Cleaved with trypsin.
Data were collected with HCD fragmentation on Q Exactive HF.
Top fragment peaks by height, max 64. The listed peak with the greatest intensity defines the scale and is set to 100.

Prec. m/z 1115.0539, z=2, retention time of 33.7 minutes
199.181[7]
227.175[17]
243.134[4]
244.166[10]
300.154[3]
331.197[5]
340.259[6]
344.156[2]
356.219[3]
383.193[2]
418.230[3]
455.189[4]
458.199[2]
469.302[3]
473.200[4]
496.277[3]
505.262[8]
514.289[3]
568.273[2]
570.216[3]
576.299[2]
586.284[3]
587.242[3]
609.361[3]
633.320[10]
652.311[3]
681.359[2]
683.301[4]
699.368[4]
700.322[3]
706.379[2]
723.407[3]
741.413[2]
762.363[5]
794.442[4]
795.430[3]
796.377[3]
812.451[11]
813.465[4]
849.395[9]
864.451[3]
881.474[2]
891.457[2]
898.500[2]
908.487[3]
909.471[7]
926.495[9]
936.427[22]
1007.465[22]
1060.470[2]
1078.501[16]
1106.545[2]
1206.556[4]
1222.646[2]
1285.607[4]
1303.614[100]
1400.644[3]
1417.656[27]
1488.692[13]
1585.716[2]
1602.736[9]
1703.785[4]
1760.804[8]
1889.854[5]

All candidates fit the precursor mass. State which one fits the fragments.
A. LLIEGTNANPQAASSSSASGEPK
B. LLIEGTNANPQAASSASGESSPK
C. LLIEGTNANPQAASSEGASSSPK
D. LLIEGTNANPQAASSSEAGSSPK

Option C.

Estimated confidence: confident
Peak annotations: [(244.166, "y2"), (331.197, "y3"), (418.230, "y4"), (505.262, "y5"), (576.299, "y6"), (633.320, "y7"), (762.363, "y8"), (849.395, "y9"), (936.427, "y10"), (1007.465, "y11"), (1078.501, "y12"), (1206.556, "y13"), (1303.614, "y14"), (652.311, "y14++"), (1417.656, "y15"), (1488.692, "y16"), (1602.736, "y17"), (1703.785, "y18"), (1760.804, "y19"), (1889.854, "y20"), (227.175, "b2"), (340.259, "b3"), (469.302, "b4"), (741.413, "b7"), (812.451, "b8"), (926.495, "b9"), (1222.646, "b12"), (1285.607, "y14-H2O"), (700.322, "y15-H2O++"), (1585.716, "y17-NH3"), (609.361, "b6-H2O"), (723.407, "b7-H2O"), (794.442, "b8-H2O"), (795.430, "b8-NH3"), (908.487, "b9-H2O"), (909.471, "b9-NH3"), (199.181, "a2"), (898.500, "a9"), (1106.545, "p-NH3++"), (243.134, "internal-IE"), (300.154, "internal-IEG"), (344.156, "internal-GTNA"), (356.219, "internal-LIE")]